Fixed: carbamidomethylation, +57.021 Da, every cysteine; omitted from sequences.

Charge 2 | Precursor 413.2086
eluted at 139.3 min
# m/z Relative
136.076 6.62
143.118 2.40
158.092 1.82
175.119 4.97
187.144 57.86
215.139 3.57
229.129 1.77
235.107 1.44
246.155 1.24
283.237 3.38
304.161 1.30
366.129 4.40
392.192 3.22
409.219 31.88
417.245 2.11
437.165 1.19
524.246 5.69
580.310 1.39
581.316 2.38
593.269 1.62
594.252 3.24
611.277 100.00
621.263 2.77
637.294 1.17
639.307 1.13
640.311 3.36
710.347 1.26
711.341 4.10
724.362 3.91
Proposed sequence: TISDYAR - 99%
Error: -0.2 ppm
Intensity explained: 90%
Cleavages seen: 6 of 6
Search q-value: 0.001
Neutral mass: 824.403 Da
Residues whose order the peaks leave open: none
Peak identities: {"y5": 611.28, "a2": 187.14, "y3": 409.22, "imm(Y)": 136.08, "y4": 524.25, "y1": 175.12, "internal SDY": 366.13, "y6": 724.36, "b2": 215.14, "y5-NH3": 594.25, "y3-NH3": 392.19, "y1-NH3": 158.09, "y2-NH3": 229.13, "y5-H2O": 593.27, "internal YA": 235.11, "y2": 246.16, "internal SDYA": 437.17}

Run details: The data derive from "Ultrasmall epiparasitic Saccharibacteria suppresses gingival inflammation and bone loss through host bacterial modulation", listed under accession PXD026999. The sample was taken from Schaalia odontolytica. Experimental condition: material: cell wall; medium: brain heart infusion (BHI) broth; time: 24 h growth; extract: mutanolysin-released cell wall proteins. Protein digestion was performed with trypsin. Instrument of acquisition: Orbitrap Fusion.